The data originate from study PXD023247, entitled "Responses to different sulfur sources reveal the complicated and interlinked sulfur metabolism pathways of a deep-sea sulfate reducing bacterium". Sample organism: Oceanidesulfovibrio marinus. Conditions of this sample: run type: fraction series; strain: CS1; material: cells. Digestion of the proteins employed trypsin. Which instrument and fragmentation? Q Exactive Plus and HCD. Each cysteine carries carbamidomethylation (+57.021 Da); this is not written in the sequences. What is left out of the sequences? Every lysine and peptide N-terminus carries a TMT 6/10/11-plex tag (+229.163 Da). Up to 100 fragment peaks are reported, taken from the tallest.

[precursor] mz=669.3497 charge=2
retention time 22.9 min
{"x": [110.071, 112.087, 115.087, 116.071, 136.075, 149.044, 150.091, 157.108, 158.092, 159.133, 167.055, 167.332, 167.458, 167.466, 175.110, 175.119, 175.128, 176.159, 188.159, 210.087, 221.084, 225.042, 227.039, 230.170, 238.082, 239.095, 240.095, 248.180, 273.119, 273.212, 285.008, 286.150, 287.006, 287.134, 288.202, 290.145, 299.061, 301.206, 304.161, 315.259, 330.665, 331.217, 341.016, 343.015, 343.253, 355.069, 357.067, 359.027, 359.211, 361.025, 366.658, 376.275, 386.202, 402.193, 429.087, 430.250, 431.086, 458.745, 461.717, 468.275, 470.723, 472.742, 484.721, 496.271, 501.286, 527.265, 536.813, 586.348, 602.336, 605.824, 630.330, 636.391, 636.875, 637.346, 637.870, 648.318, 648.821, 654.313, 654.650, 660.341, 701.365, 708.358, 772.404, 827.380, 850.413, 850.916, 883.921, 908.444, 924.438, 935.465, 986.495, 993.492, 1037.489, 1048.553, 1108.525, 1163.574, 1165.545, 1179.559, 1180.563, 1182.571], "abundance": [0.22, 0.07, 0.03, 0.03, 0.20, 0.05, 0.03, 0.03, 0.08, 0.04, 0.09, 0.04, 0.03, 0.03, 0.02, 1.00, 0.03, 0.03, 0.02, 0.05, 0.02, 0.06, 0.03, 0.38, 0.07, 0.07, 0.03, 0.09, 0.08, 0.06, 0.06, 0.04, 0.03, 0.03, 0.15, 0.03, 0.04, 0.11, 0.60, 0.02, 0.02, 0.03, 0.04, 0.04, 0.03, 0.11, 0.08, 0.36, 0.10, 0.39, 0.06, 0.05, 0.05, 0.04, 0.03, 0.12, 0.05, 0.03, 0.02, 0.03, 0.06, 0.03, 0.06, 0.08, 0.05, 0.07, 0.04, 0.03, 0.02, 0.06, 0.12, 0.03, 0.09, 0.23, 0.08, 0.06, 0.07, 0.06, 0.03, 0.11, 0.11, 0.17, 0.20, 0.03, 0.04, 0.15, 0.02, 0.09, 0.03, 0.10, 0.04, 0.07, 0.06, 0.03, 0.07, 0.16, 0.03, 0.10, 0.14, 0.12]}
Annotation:
y1 +R	175.119
y2 +D	290.145
y8	908.444
y9 +E	1037.489
b1 +A	301.206
b2 +E	430.250
b3 +A	501.286
b4 +E	630.330
b5 +A	701.365
b6 +A	772.404
b7 +Y	935.465
b8 +L	1048.553
b9 +D	1163.574
y1-18	157.108
y1-17	158.092
y2-17	273.119
y3-17	386.202
a1	273.212
a4	602.336
precursor-18^2+	660.341
imm(R-17)	112.087
imm(Y)	136.075
tag ion	230.170
Match: AEAEAAYLDR (confidence 99%)
Elemental formula: C55[13C]4H93N14[15N]O20 | Precursor mass error: +1.7 ppm | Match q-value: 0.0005 | Protein: Sigma-54-dependent Fis family transcriptional regulator (DQK91_10480, A0A6P1ZGY1) | Organism: Oceanidesulfovibrio marinus | Neutral mass: 1336.685 Da | Stretches of unproven order: none